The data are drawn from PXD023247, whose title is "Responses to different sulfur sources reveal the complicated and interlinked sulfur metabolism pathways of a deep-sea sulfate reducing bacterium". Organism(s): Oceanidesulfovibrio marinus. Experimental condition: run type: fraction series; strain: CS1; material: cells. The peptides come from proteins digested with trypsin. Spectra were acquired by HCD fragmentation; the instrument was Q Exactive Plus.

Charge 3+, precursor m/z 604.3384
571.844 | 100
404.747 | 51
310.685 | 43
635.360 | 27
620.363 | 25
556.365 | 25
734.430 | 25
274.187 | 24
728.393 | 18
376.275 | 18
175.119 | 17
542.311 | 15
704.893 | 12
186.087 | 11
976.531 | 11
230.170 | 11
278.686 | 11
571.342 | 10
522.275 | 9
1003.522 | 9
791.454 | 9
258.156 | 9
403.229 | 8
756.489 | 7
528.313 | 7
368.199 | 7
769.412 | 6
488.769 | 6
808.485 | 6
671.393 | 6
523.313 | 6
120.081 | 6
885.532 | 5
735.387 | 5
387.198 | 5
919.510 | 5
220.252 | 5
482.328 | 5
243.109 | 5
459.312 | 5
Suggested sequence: (+229.16)-RLPPDFQPLDEVR, probable
Mods: a TMT 6/10/11-plex tag on the N-terminus; Chemical formula: C79[13C]4H132N21[15N]O23; Calculated monoisotopic mass: 1809.9940 Da; Error: -0.4 ppm; Share of listed intensity explained: 33%; Bond coverage: 5 of 12; Protein: Periplasmic chaperone PpiD (DQK91_00200, A0A6P1ZM27); Protein's organism: Oceanidesulfovibrio marinus; Stretches of unproven order: R1-D5, F6-Q7, P8-D10
What each peak is: 120.081 [immonium F]; 175.119 [y(1)]; 230.170 [intact tag]; 274.187 [y(2)]; 403.229 [y(3)]; 404.747 [b(5)++]; 482.328 [b(2)-NH3]; 542.311 [b(7)++]; 704.893 [b(10)++]; 728.393 [y(6)]; 769.412 [b(11)++]; 791.454 [b(5)-NH3]; 808.485 [b(5)]; 1003.522 [y(8)]
Probable second peptide in the scan: (+229.16)-EYLVGQGVDPM(+15.99)K(+229.16)/3 at m/z 604.00, with 376.275 [y(1)]; 522.275 [b(2)]; 523.313 [y(2)]; 620.363 [y(3)]; 635.360 [b(3)]; 734.430 [b(4)]; 735.387 [y(4)]; 919.510 [b(6)]; 976.531 [b(7)]